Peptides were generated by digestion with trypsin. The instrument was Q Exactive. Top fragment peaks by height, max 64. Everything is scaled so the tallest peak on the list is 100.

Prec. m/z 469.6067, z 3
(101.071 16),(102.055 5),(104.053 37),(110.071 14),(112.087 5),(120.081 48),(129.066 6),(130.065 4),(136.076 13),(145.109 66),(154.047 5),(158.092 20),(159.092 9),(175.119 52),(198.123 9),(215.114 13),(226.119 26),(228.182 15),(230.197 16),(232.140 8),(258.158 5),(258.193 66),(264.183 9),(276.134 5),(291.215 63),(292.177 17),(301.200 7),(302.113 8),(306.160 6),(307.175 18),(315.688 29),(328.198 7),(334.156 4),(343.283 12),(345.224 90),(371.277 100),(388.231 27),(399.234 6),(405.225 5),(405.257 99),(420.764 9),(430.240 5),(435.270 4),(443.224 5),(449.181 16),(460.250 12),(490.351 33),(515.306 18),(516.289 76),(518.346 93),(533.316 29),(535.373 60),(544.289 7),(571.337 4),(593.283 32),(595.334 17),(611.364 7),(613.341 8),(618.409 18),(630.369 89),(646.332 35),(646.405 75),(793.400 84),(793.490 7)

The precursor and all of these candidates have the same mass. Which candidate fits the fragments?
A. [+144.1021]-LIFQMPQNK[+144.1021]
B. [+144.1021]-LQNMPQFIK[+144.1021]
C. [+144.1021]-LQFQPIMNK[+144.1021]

Candidate A, [+144.1021]-LIFQMPQNK[+144.1021].

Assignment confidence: very strong
Ion assignments: 291.215 y1 | 405.257 y2 | 533.316 y3 | 630.369 y4 | 315.688 y4^2 | 258.193 b1 | 371.277 b2 | 518.346 b3 | 646.405 b4 | 388.231 y2-NH3 | 515.306 y3-H2O | 516.289 y3-NH3 | 613.341 y4-NH3 | 307.175 y4-NH3^2 | 230.197 a1 | 343.283 a2 | 490.351 a3 | 618.409 a4 | 198.123 internal PQ-CO | 226.119 internal PQ | 276.134 internal FQ | 101.071 imm. Q | 104.053 imm. M | 120.081 imm. F | 145.109 cleaved tag